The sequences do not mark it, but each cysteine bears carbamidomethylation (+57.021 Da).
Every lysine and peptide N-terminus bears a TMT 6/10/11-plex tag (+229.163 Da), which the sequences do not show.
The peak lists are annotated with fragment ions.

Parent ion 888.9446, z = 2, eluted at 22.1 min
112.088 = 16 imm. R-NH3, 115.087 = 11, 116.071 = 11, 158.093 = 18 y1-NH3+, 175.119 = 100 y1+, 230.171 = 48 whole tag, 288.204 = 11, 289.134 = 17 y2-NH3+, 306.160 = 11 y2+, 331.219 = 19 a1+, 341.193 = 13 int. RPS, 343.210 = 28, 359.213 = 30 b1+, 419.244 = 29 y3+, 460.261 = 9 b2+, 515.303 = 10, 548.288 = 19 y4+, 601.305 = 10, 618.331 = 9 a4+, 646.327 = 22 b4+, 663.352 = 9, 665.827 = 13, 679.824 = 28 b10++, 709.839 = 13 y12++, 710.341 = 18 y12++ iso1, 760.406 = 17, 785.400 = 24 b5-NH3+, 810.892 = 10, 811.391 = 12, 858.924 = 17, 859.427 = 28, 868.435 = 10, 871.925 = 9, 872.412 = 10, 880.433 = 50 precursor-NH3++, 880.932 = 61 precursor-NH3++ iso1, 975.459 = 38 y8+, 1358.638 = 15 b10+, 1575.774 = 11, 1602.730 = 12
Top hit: ETGERPSNEEIMR
ID confidence: very high, 99%
Runners-up: n/a
Formula: C69[13C]4H122N21[15N]O27S
Mass error: +4.0 ppm
Explained intensity: 72%
Organism: Mus musculus
Residues whose order the peaks leave open: G3-E4, P6-E9

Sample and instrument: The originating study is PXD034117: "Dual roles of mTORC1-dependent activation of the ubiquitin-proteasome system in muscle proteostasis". The origin of the sample is Mus musculus. Sample conditions: material: skeletal muscle. Peptides were produced with trypsin as the protease. These spectra were measured on Q Exactive HF.